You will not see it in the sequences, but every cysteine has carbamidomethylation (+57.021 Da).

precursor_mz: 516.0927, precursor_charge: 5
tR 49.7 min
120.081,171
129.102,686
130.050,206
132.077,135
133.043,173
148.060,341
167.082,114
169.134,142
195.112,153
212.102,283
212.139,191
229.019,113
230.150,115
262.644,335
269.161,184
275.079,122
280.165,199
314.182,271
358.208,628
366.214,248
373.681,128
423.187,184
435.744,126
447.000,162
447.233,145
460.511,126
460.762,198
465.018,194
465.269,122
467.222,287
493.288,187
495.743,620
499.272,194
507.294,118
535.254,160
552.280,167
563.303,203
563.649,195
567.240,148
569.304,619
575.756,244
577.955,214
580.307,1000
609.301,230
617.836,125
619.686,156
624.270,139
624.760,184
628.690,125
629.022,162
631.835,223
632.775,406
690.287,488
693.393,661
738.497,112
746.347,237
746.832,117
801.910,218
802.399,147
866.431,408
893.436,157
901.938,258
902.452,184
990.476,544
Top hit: KEVQQIRDQHPSKIPVIIERY, 90%
Molecular formula: C115H190N34O33
Error: +1.4 ppm
Bond coverage: 6 of 20
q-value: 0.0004
Source protein: Microtubule-associated protein 1 light chain 3 alpha (MAP1LC3A, Q9H492)
Taxon: Homo sapiens
Precursor neutral mass: 2575.427 Da
Order not shown by the fragments: K1-D8, P11-V16, E19-Y21
Fragment ions:
y4	580.307
y5	693.393
y3	467.222
b10++	631.835
b9++	563.303
b8++	499.272
y8-NH3++	493.288
b16+++ isotope	629.022
b16+++	628.690
a2	230.150
Looks chimeric with: KTQPNLDNCPFHDQPHL, charge 4, m/z 516.00; its peaks: y2 269.161, b3 358.208, y3 366.214, b5 569.304, y5 609.301, y8 990.476

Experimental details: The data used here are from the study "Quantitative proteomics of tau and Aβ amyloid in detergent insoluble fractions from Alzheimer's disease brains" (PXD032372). Sampled organism(s): Homo sapiens. Recorded for this sample: material: frontal cortex; clinical group: Alzheimer's disease. The protease used was Lys-N. The spectra come from Orbitrap Eclipse, and fragmentation was by HCD.